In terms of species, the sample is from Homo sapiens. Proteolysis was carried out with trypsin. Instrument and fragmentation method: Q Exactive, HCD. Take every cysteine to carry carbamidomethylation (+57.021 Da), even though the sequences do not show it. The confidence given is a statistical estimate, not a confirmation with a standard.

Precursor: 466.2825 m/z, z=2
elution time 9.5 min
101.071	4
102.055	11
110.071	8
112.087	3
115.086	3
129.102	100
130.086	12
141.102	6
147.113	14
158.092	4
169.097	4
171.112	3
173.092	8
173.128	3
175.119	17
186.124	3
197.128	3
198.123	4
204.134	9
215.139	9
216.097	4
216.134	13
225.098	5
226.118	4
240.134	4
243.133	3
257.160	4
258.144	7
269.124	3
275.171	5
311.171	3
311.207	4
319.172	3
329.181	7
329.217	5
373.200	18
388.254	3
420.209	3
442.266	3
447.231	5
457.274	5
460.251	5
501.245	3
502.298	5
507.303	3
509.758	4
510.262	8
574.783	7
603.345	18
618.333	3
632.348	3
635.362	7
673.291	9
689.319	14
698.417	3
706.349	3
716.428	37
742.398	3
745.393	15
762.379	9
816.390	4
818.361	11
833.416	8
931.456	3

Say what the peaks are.
y1 at 147.113; y2 at 275.171; y3 at 388.254; y4 at 502.298; y5 at 603.345; y6 at 716.428; b2 at 216.134; b3 at 329.217; y1-H2O at 129.102; y1-NH3 at 130.086; y2-H2O at 257.160; y2-NH3 at 258.144; y6-H2O at 698.417; b2-H2O at 198.123; b3-H2O at 311.207; precursor-H2O^2 at 457.274; internal LTN-H2O at 311.171; internal LTN at 329.181; internal LTNL at 442.266; Imm-Q at 101.071

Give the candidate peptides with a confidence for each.
SKLTNLQK 99%

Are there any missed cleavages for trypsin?
1 missed: after K2.